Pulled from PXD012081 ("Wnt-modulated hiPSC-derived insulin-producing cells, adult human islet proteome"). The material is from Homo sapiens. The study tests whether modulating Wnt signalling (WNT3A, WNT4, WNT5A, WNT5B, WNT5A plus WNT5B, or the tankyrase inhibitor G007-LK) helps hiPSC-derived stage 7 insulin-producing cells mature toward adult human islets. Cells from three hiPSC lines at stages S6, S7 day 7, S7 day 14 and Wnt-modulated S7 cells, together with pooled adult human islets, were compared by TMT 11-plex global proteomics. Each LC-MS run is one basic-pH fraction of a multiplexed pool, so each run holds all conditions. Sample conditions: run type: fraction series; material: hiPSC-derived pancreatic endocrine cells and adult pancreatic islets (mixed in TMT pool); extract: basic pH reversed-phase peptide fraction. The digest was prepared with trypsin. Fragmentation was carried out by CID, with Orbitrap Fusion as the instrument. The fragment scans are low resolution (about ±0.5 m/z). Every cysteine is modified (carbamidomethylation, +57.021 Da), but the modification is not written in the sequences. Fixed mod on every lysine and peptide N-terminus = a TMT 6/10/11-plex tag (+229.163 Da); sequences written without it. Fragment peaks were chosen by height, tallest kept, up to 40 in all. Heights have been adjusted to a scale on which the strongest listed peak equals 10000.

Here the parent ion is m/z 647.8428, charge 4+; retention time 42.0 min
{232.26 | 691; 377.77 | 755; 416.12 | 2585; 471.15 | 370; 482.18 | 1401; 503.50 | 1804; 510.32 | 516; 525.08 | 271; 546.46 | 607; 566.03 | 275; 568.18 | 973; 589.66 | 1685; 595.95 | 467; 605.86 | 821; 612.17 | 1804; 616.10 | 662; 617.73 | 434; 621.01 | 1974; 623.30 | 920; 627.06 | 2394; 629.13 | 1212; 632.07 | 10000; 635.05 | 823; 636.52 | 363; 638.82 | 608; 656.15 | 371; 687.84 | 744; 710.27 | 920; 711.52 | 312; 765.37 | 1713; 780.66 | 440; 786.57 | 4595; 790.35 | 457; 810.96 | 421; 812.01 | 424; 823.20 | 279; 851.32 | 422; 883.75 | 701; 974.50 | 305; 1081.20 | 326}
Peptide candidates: {"AKKDDM[Oxidation]DEEISIYDGR": "99%"}
PTMs: oxidation on M6
Molecular formula: C102[13C]12H185N24[15N]3O38S
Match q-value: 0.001
Species: Homo sapiens
Ions assigned:
232.26  y2 +GR
510.32  y4 +YD
623.30  y5 +I
710.27  y6 +S
566.03  b4^2
883.75  b9^2
627.06  b10^3 +I
786.57  b14^3
974.50  b11-H2O^2
589.66  b9^3 or y10-H2O^2